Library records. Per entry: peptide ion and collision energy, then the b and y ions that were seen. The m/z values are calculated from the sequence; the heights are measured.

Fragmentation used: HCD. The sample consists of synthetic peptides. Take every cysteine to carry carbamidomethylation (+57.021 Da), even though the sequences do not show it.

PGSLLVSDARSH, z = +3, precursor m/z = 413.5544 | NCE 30
672.3060 1.000 [y6]
470.2470 0.510 [y4]
355.1976 0.430 [b4]
468.2816 0.390 [b5]
235.6271 0.380 [y4++]
771.3744 0.380 [y7]
585.2739 0.280 [y5]
242.1135 0.220 [b3]
336.6566 0.220 [y6++]
155.0815 0.140 [b2]
884.4584 0.120 [y8]
156.0768 0.100 [y1]
386.1908 0.080 [y7++]
243.1088 0.060 [y2]
571.3016 0.060 [y11++]
442.7329 0.050 [y8++]
293.1406 0.040 [y5++]
399.2099 0.040 [y3]
567.3501 0.040 [b6]
499.2749 0.020 [y9++]
542.7909 0.020 [y10++]

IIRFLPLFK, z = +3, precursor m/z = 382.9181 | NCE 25
504.3181 1.000 [y4]
517.3315 0.880 [y8++]
294.1812 0.720 [y2]
530.3449 0.590 [b4]
252.6627 0.580 [y4++]
643.4290 0.400 [b5]
383.2765 0.280 [b3]
407.2653 0.250 [y3]
460.7895 0.230 [y7++]
147.1128 0.200 [y1]
740.4818 0.130 [b6]
265.6761 0.090 [b4++]
227.1754 0.050 [b2]
370.7445 0.050 [b6++]
322.2181 0.030 [b5++]
192.1419 0.020 [b3++]
853.5658 0.020 [b7]
617.4021 0.010 [y5]

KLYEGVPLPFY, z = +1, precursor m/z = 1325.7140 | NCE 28
690.3821 1.000 [b6]
900.5189 0.720 [b8]
426.2024 0.510 [y3]
636.3392 0.400 [y5]
1144.6401 0.140 [b10]
787.4349 0.070 [b7]
534.2922 0.060 [b4]
735.4076 0.040 [y6]
792.4291 0.040 [y7]
539.2864 0.030 [y4]
591.3137 0.030 [b5]
997.5717 0.030 [b9]
329.1496 0.020 [y2]
1084.5350 0.020 [y9]
405.2496 0.010 [b3]
921.4716 0.010 [y8]

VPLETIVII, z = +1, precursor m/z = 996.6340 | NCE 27
653.3868 1.000 [b6]
752.4553 0.780 [b7]
865.5393 0.280 [b8]
540.3028 0.260 [b5]
439.2551 0.190 [b4]
197.1284 0.040 [b2]
310.2125 0.040 [b3]
245.1860 0.020 [y2]

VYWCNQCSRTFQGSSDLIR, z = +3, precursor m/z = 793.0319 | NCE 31
964.9387 1.000 [y16++]
1057.9784 0.860 [y17++]
884.9234 0.550 [y15++]
763.8726 0.230 [y13++]
401.2871 0.200 [y3]
747.3995 0.170 [y7]
827.9019 0.170 [y14++]
263.1390 0.150 [b2]
175.1190 0.130 [y1]
683.8573 0.130 [y12++]
1139.5100 0.120 [y18++]
875.4581 0.090 [y8]
640.3413 0.060 [y11++]
690.3781 0.040 [y6]
1022.5266 0.040 [y9]
1123.5742 0.040 [y10]
288.2030 0.030 [y2]
449.2183 0.030 [b3]
603.3461 0.030 [y5]
516.3140 0.020 [y4]
723.2919 0.010 [b5]

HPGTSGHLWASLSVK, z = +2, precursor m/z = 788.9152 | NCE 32
235.1190 1.000 [b2]
720.3857 0.690 [y14++]
1342.7114 0.290 [y13]
333.2133 0.250 [y3]
147.1128 0.240 [y1]
790.4457 0.220 [y7]
1439.7642 0.190 [y14]
604.3665 0.160 [y6]
533.3293 0.140 [y5]
522.7542 0.120 [b10++]
903.5298 0.120 [y8]
674.3005 0.100 [b7]
787.3846 0.100 [b8]
246.1812 0.090 [y2]
666.3282 0.090 [b13++]
671.8593 0.090 [y13++]
1285.6899 0.090 [y12]
487.2356 0.080 [b9++]
537.2416 0.080 [b6]
566.2701 0.080 [b11++]
446.2973 0.070 [y4]
394.1959 0.060 [b8++]
1184.6422 0.060 [y11]

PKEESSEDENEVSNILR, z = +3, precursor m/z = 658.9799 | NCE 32
602.3621 1.000 [y5]
701.4304 0.500 [y6]
830.4730 0.160 [y7]
175.1190 0.150 [y1]
515.3300 0.150 [y4]
451.6905 0.130 [b8++]
944.5160 0.120 [y8]
288.2030 0.110 [y2]
637.7546 0.110 [b11++]
902.3738 0.110 [b8]
226.1550 0.100 [b2]
573.2333 0.090 [b10++]
1031.4164 0.090 [b9]
401.2871 0.070 [y3]
484.2402 0.060 [b4]
787.3469 0.060 [b7]
1145.4594 0.060 [b10]
571.2722 0.050 [b5]
1274.5020 0.050 [b11]
355.1976 0.040 [b3]
516.2119 0.040 [b9++]
658.3043 0.030 [b6]
394.1771 0.020 [b7++]
1073.5586 0.020 [y9]
351.2189 0.010 [y6++]

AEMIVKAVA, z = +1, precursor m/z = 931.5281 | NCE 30
332.1275 1.000 [b3]
743.4120 0.850 [b7]
445.2115 0.770 [b4]
388.2554 0.420 [y4]
842.4804 0.340 [b8]
544.2800 0.330 [b5]
201.0870 0.260 [b2]
487.3239 0.140 [y5]
672.3749 0.080 [b6]

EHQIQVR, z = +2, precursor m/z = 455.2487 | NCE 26
643.3886 1.000 [y5]
390.7274 0.410 [y6++]
515.3300 0.400 [y4]
267.1088 0.370 [b2]
402.2459 0.270 [y3]
175.1190 0.110 [y1]
395.1674 0.110 [b3]
274.1874 0.090 [y2]

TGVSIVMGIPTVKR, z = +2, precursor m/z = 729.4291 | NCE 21
770.4883 1.000 [y7]
901.5288 0.900 [y8]
600.3828 0.840 [y5]
1000.5972 0.760 [y9]
600.8603 0.360 [y11++]
557.3293 0.350 [b6]
458.2609 0.300 [b5]
858.4753 0.260 [b9]
688.3698 0.190 [b7]
175.1190 0.140 [y1]
745.3913 0.130 [b8]
713.4669 0.120 [y6]
345.1768 0.070 [b4]
650.3945 0.060 [y12++]
1113.6813 0.060 [y10]
258.1448 0.040 [b3]
1200.7133 0.040 [y11]

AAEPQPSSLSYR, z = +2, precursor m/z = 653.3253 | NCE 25
517.7669 1.000 [y9++]
809.4152 0.370 [y7]
1034.5265 0.150 [y9]
143.0815 0.100 [b2]
272.1241 0.060 [b3]
497.2354 0.050 [b5]
582.2882 0.050 [y10++]
338.1823 0.030 [y2]
405.2112 0.030 [y7++]
425.2143 0.030 [y3]
469.2405 0.020 [y8++]
937.4738 0.020 [y8]
538.2984 0.010 [y4]
625.3304 0.010 [y5]
712.3624 0.010 [y6]